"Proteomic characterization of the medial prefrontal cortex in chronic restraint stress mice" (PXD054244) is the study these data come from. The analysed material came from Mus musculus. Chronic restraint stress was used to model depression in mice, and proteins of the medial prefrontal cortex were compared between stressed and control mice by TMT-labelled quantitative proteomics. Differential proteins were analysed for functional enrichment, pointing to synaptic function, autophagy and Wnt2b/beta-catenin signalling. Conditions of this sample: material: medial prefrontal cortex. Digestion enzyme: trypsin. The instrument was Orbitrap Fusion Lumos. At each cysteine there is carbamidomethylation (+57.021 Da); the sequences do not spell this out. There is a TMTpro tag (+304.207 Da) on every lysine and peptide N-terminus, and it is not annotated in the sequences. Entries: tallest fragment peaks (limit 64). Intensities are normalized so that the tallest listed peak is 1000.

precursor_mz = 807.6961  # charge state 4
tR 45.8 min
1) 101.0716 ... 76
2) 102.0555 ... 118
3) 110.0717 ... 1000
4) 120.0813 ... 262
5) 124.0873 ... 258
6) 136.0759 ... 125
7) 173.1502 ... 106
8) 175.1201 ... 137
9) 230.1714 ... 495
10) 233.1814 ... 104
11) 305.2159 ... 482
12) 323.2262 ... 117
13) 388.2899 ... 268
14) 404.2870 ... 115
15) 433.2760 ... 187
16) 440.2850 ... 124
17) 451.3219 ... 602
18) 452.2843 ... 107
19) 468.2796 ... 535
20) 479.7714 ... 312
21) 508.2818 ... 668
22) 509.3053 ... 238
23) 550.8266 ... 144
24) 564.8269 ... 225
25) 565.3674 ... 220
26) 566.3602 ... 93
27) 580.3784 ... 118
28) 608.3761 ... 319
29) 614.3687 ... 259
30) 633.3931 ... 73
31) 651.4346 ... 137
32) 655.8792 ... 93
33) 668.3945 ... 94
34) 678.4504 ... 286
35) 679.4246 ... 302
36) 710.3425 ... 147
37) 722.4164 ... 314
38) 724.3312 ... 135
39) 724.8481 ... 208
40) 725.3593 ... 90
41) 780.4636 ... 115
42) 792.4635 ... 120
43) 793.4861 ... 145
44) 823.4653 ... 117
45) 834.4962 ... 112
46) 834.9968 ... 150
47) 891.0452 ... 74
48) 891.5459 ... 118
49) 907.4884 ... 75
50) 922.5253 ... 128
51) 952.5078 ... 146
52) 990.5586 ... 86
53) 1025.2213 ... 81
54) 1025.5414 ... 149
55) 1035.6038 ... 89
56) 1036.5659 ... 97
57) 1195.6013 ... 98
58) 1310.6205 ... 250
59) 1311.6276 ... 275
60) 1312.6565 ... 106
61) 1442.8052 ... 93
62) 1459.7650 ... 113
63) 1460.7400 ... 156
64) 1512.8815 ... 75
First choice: FGVNTENEDHLAKELEDLNK - very high
Formula: C123[13C]21H230N30[15N]6O46
Calculated mass: 3226.7292 Da
Precursor mass error: +8.1 ppm
Share of listed intensity explained: 46%
Bonds covered: 16 of 19
Observed mass: 3226.755 Da
Stretches of unproven order: N7-E8, A12-E14
Peaks accounted for:
Imm-E 102.06
Imm-H 110.07
Imm-F 120.08
whole tag 305.22
y1 451.32
b1 452.28
b2 509.31
y2 565.37
a3 580.38
b3 608.38
int(AKE) 633.39
y3 678.45
b4 722.42
y4 793.49
b5 823.47
y9++ 834.50
y9++ 13C 835.00
y10++ 891.05
y10++ 13C 891.55
y5 922.53
b6 952.51
y6 1035.60
b8 1195.60
b9 1310.62
b9 13C 1311.63